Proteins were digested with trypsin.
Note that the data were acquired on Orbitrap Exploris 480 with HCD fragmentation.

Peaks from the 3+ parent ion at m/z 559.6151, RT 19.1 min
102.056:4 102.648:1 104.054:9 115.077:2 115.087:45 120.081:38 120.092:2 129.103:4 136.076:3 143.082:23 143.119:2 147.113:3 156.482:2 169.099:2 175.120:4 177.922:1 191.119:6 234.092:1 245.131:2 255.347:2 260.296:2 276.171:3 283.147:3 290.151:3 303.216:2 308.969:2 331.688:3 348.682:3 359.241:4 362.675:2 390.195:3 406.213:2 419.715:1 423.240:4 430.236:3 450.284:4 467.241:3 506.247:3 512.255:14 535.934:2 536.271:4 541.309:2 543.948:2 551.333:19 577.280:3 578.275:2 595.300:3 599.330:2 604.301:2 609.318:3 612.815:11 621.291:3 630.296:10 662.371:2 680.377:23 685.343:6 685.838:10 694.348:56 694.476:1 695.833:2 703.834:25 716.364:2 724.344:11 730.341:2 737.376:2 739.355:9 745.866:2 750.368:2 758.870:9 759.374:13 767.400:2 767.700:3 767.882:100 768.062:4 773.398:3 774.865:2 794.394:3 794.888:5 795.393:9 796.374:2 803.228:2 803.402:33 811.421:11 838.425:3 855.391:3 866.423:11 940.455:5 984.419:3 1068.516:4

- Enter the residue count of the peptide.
  Number of residues: 13.

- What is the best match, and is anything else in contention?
  AAFYRQEMETFRK
Assignment confidence: high
Other possibilities: none close

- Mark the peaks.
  [(147.113, "y1"), (303.216, "y2"), (450.284, "y3"), (551.333, "y4"), (276.171, "y4++"), (680.377, "y5"), (811.421, "y6"), (406.213, "y6++"), (940.455, "y7"), (1068.516, "y8"), (612.815, "y9++"), (694.348, "y10++"), (767.882, "y11++"), (512.255, "y11+++"), (803.402, "y12++"), (535.934, "y12+++"), (143.082, "b2"), (290.151, "b3"), (609.318, "b5"), (737.376, "b6"), (866.423, "b7"), (129.103, "y1-H2O"), (662.371, "y5-H2O"), (331.688, "y5-H2O++"), (794.394, "y6-NH3"), (604.301, "y9-NH3++"), (685.343, "y10-H2O++"), (685.838, "y10-NH3++"), (758.870, "y11-H2O++"), (759.374, "y11-NH3++"), (794.888, "y12-NH3++"), (115.087, "a2"), (838.425, "a7"), (467.241, "internal-FYR"), (577.280, "internal-YRQE"), (595.300, "internal-FYRQ"), (102.056, "imm. E"), (104.054, "imm. M"), (120.081, "imm. F"), (136.076, "imm. Y"), (795.393, "y12-NH3++ 13C")]